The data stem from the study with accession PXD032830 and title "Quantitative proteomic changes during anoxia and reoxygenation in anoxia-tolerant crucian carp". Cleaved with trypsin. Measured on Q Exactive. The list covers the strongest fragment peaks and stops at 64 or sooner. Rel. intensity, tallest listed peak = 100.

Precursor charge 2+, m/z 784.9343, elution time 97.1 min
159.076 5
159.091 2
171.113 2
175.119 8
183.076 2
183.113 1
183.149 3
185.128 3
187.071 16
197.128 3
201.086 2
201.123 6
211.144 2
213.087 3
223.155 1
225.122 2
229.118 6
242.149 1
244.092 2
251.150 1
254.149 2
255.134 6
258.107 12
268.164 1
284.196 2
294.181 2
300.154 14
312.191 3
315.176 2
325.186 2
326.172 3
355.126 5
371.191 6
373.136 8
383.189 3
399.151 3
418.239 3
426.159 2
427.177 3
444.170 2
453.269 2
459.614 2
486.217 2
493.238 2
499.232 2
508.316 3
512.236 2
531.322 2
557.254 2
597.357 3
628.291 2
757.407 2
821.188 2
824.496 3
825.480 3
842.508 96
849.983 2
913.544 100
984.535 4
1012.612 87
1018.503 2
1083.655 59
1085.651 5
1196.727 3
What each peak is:
a2	159.076
int(AV)	171.113
y1	175.119
int(EA-H2O)	183.076
int(PL-CO)	183.149
int(LA)	185.128
b2	187.071
int(EA)	201.086
int(DL-CO)	201.123
int(PL)	211.144
int(DL)	229.118
int(AVA)	242.149
b3	258.107
int(VAP)	268.164
int(LAV)	284.196
int(PLT-H2O)	294.181
int(ADL)	300.154
int(PLT)	312.191
b4-H2O	355.126
int(ADLA)	371.191
b4	373.136
y4	418.239
b5	486.217
y5	531.322
b6	557.254
int(PLTLTA)	597.357
y8-H2O	824.496
y8-NH3	825.480
y8	842.508
y9	913.544
y10	1012.612
y11	1083.655
y12	1196.727
Possible peptides:
1) GEADLAVAPLTLTAAR (confidence 0.99)
Mods: none
Molecular formula: C68H117N19O23
Bonds covered: 10 of 15
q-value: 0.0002
Residues the ladder does not order: G1-E2, P9-T11, T13-A15